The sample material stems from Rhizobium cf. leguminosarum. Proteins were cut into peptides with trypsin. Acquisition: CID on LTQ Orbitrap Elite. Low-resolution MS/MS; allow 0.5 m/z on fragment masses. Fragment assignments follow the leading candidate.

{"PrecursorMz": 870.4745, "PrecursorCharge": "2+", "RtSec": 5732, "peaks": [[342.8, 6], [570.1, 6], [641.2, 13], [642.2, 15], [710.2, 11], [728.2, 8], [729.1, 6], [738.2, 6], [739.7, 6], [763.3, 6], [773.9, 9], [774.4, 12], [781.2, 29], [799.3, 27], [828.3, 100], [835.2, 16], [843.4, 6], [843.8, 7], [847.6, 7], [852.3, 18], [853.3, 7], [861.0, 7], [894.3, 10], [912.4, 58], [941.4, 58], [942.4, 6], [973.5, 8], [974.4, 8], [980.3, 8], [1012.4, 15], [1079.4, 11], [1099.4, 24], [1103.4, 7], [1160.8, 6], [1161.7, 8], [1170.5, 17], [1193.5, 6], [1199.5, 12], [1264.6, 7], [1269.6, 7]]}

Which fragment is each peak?
828.3: y7+
941.4: y8+
1012.4: y9+
1099.4: y10+
1170.5: y11+
1269.6: y12+
570.1: b6+
641.2: b7+
728.2: b8+
799.3: b9+
912.4: b10+
1193.5: b13+
1264.6: b14+
642.2: y5-H2O+
710.2: b8-H2O+
781.2: b9-H2O+
894.3: b10-H2O+
942.4: y8+ 13C

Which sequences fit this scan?
1. SAQIAVASAIPALADWR - secure, 99%

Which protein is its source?
aspartate transaminase (A4A59_03705, A0A154IC53, Rhizobium leguminosarum), residues 277 to 293; the same sequence is also encoded elsewhere (other genes: 7).